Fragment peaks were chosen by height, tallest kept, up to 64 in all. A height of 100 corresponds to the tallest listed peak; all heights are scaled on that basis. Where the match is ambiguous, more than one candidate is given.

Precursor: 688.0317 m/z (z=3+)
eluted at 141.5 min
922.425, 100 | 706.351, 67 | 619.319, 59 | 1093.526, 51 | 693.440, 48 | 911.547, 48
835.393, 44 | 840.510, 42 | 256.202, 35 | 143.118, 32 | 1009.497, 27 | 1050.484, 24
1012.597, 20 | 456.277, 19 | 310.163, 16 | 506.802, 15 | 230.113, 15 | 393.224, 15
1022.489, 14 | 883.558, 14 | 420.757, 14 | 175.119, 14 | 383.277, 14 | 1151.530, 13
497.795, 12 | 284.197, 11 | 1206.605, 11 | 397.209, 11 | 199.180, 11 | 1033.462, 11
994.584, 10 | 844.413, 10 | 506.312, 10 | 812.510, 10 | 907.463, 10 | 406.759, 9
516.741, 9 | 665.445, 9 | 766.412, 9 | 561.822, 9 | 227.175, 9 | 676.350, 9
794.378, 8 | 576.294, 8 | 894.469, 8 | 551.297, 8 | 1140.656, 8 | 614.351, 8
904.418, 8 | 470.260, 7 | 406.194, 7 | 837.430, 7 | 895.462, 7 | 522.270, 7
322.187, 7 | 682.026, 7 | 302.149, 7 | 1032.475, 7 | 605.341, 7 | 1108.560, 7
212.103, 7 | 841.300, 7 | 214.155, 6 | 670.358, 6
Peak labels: 175.119 -> y1, 199.180 -> a2, 212.103 -> int PGG, 227.175 -> b2, 230.113 -> int TQ, 310.163 -> y5++, 322.187 -> y2, 383.277 -> b3, 393.224 -> y3, 420.757 -> b8++, 456.277 -> b9++, 497.795 -> b10-H2O++, 506.802 -> b10++, 516.741 -> y9-H2O++, 522.270 -> y4, 561.822 -> b11-H2O++, 605.341 -> b12-H2O++, 614.351 -> b12++, 619.319 -> y5, 665.445 -> a7, 670.358 -> b13-NH3++, 682.026 -> precursor-H2O+++, 693.440 -> b7, 706.351 -> y6, 812.510 -> a8, 835.393 -> y7, 840.510 -> b8, 883.558 -> a9, 904.418 -> y8-H2O, 911.547 -> b9, 922.425 -> y8, 994.584 -> b10-H2O, 1012.597 -> b10, 1032.475 -> y9-H2O, 1033.462 -> y9-NH3, 1050.484 -> y9, 1140.656 -> b11, 1151.530 -> y10
Possible peptides:
1. ILRPGGVFATQSESPEAFR, probability 99%
Elemental formula: C92H144N26O28; Theoretical neutral mass: 2061.0643 Da; Intensity explained: 69%; Cleavages seen: 14 of 18; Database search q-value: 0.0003; Residues whose order the peaks leave open: P4-V7

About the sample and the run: Conditions of this sample: organism: Synechococcus; treatment: cyanophage infection. Protease for the digest: trypsin. Fragmentation: HCD; instrument: Q Exactive.